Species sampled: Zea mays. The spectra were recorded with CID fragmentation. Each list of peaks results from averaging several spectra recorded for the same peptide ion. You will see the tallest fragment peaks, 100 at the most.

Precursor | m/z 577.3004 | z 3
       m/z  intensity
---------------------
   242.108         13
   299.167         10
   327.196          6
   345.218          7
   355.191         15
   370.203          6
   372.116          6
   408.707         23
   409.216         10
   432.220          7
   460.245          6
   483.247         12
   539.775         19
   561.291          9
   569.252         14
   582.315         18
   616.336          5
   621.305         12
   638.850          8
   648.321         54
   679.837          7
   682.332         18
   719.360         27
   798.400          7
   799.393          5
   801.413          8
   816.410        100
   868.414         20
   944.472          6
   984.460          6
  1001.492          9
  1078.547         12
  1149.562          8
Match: (ac)-AAGLQVFGQPASTDVAR [high, 99%]
Modified residues: acetylation on the N-terminus
Theoretical neutral mass: 1728.8795 Da
Matched intensity: 73%
Bonds covered: 12 of 16
Assigned peaks:
m/z 242.108: b3
m/z 299.167: internal GLQ
m/z 327.196: a4
m/z 345.218: y3
m/z 355.191: b4
m/z 370.203: internal AGLQ
m/z 408.707: y8 2+
m/z 409.216: y8 2+ iso1
m/z 432.220: internal QVFG
m/z 460.245: y4
m/z 483.247: b5
m/z 561.291: y5
m/z 582.315: b6
m/z 648.321: y6
m/z 679.837: y13-NH3 2+
m/z 719.360: y7
m/z 798.400: y8-H2O
m/z 799.393: y8-NH3
m/z 816.410: y8
m/z 944.472: y9
m/z 984.460: y10-NH3
m/z 1001.492: y10